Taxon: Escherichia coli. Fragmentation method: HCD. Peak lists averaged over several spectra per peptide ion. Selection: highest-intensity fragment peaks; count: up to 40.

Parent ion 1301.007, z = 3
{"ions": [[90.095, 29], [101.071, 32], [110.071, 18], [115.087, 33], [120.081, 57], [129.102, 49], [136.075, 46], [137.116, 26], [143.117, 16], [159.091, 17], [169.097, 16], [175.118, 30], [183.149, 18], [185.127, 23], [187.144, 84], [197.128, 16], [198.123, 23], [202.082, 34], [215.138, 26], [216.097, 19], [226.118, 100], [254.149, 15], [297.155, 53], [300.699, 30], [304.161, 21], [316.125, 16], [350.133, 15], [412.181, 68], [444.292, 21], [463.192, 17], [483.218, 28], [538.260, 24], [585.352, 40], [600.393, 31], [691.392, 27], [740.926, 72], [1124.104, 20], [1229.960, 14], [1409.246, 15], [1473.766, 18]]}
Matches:
1. TIPQADAMKEAGINVDYVLEFDVPDELIVDRIVGR (uncertain, 60%)
Peak labels: 187.144 [a2] | 740.926 [y13(2+)] | 412.181 [PQAD internal] | 120.081 [immonium F] | 297.155 [PQA internal] | 136.075 [immonium Y] | 585.352 [y10(2+)] | 101.071 [immonium Q] | 600.393 [y5] | 300.699 [y5(2+)] | 175.118 [y1] | 483.218 [PQADA internal] | 691.392 [y12(2+)] | 215.138 [b2] | 444.292 [y4] | 1124.104 [y19(2+)] | 197.128 [b2-H2O]